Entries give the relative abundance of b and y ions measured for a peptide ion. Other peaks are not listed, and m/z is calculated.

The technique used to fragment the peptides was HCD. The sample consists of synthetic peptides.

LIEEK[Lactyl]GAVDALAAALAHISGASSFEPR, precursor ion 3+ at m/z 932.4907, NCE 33
(175.119 391) <y(1)> | (227.175 881) <b(2)> | (272.172 519) <y(2)> | (356.218 158) <b(3)> | (792.910 225) <y(16)++> |
(849.452 181) <y(17)++> | (850.405 236) <y(8)> | (884.971 151) <y(18)++> | (937.437 862) <y(9)> | (942.484 474) <y(19)++> |
(992.018 347) <y(20)++> | (1027.531 245) <b(9)> | (1027.537 245) <y(21)++> | (1050.521 434) <y(10)> | (1056.048 781) <y(22)++> |
(1156.106 207) <y(23)++> | (1187.580 941) <y(11)> | (1258.617 999) <y(12)> | (1285.148 326) <y(25)++> | (1371.702 374) <y(13)> |
(1442.739 553) <y(14)> | (1513.776 372) <y(15)> | (1584.813 540) <y(16)>

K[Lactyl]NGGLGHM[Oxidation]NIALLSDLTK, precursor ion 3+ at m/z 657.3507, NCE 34
(147.113 282) <y(1)> | (248.160 160) <y(2)> | (315.166 189) <b(2)> | (361.245 110) <y(3)> | (368.690 56) <b(7)++> |
(487.300 999) <y(9)++> | (499.230 64) <b(9)++> | (563.304 155) <y(5)> | (591.290 39) <b(11)++> | (676.388 175) <y(6)> |
(714.879 65) <y(13)++> | (736.374 36) <b(7)> | (789.472 189) <y(7)> | (828.443 141) <y(16)++> | (860.509 334) <y(8)> |
(885.464 62) <y(17)++> | (997.452 42) <b(9)> | (1087.636 86) <y(10)>

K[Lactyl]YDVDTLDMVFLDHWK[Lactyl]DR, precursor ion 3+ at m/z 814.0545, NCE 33
(175.119 690) <y(1)> | (364.187 400) <b(2)> | (407.204 95) <y(5)++> | (479.214 235) <b(3)> | (490.262 220) <y(3)> |
(594.793 68) <y(8)++> | (676.341 107) <y(4)> | (693.309 205) <b(5)> | (709.848 60) <y(10)++> | (794.357 216) <b(6)> |
(813.400 742) <y(5)> | (814.382 999) <b(13)++> | (928.427 305) <y(6)> | (1041.511 125) <y(7)> | (1188.580 397) <y(8)> |
(1287.648 176) <y(9)> | (1418.688 179) <y(10)> | (1533.715 142) <y(11)> | (1627.756 327) <b(13)>